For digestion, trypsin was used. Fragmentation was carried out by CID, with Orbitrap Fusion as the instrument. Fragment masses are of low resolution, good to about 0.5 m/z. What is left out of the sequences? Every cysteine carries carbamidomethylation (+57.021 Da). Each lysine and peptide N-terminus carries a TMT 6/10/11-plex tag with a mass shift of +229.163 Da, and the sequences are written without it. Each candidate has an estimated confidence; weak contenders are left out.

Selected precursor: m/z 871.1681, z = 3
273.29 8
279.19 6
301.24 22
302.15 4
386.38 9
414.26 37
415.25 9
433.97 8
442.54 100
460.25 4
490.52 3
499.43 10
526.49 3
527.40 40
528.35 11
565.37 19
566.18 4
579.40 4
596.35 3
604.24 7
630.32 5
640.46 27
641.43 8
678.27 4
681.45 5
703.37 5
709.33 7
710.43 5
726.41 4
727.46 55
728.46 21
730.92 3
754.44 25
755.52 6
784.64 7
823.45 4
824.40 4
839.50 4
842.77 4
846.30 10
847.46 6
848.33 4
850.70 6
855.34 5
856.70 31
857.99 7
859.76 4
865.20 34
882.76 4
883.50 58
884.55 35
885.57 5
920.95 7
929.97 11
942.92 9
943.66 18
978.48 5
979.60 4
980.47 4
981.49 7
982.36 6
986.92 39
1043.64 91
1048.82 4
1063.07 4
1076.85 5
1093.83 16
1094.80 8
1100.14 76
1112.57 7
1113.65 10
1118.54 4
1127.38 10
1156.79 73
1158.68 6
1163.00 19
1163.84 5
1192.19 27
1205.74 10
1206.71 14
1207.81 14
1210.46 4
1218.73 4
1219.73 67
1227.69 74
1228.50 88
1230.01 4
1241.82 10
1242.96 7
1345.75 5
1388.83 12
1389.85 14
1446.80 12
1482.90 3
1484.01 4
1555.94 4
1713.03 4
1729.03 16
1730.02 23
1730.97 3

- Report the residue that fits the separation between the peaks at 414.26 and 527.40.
  That is a gap of 113.14, so it matches leucine or isoleucine (L/I) (residue mass 113.08).

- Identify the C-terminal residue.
  Arginine (R)

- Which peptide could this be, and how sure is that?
  ALIINEPLIFEMDRPGLTALR
Estimated probability: 99%
Could also be: none

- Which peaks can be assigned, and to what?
  442.54: y8++ or b6++, 883.50: b6 or y8, 727.46: y7, 527.40: b3, 986.92: y17++, 414.26: b2, 640.46: b4, 754.44: b5, 301.24: b1, 728.46: y7 isotope, 1163.00: b19++, 565.37: y10++, 1093.83: b8, 1729.03: y15 or b13, 1206.71: b9, 929.97: y16++, 528.35: b3 isotope, 1127.38: b18++, 499.43: a3, 942.92: b14++, 415.25: b2 isotope, 386.38: a2, 1094.80: b8 isotope, 273.29: a1, 641.43: b4 isotope, 1112.57: y10-NH3, 755.52: b5 isotope, 703.37: y12++, 460.25: y4, 1482.90: b11

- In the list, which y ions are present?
  y4, y7, y10, y12, y16 and y17.